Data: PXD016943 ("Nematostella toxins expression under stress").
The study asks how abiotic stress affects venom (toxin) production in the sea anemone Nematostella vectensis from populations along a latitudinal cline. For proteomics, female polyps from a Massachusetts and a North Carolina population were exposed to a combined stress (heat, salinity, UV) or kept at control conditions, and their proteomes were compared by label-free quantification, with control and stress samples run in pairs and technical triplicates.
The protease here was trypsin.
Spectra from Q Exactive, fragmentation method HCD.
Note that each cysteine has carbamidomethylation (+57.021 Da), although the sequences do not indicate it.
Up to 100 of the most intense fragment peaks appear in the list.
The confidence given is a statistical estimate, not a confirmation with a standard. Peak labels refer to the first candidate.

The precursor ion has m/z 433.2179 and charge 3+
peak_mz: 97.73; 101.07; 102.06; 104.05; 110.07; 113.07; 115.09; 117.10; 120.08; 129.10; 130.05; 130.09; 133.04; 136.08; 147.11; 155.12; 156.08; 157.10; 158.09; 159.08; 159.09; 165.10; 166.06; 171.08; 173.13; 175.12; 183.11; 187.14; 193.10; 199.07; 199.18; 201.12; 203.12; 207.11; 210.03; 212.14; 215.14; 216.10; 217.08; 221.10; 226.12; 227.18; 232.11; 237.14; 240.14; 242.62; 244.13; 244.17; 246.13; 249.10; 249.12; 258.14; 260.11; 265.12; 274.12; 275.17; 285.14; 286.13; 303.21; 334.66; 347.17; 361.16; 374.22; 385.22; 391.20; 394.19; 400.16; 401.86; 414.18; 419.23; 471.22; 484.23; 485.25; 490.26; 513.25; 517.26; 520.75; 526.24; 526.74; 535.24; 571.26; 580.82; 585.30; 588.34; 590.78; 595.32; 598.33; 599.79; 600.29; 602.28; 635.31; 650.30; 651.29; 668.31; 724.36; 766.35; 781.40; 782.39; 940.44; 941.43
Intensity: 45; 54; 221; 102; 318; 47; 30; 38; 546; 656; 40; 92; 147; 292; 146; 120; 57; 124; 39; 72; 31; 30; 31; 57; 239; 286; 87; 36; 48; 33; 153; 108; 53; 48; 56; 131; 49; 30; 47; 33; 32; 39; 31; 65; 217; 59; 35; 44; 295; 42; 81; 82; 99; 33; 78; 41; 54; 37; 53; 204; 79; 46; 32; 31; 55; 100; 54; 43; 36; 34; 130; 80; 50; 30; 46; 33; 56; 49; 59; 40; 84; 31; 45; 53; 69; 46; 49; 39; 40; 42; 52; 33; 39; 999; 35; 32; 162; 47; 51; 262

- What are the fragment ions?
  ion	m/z
imm H	110.07
a2	129.10
imm C(cam)	133.04
b2	157.10
y1-NH3	158.09
int. GT	159.08
int. TV-CO	173.13
y1	175.12
int. TV-H2O	183.11
int. TV	201.12
int. VC-CO	232.11
b3-H2O	240.14
y4(2+)	242.62
int. CL-CO	246.13
b3	258.14
int. VC	260.11
int. CL	274.12
y5(2+)	286.13
y6(2+)	334.66
y3	347.17
int. TVC	361.16
y7(2+)	391.20
y8(2+)	471.22
y4	484.23
y9(2+)	520.75
y5	571.26
y11-H2O(2+)	590.78
y11(2+)	599.79
y11(2+)+i	600.29
y6-H2O	650.30
y6-NH3	651.29
y6	668.31
y7	781.40
y8	941.43

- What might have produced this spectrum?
  VGTVCLPSHGDR (0.99)

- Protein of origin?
  Peptidase S1 domain-containing protein (NEMVEDRAFT_v1g83864, A7RJF4), residues 111 to 122.

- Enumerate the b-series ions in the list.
  b2 and b3.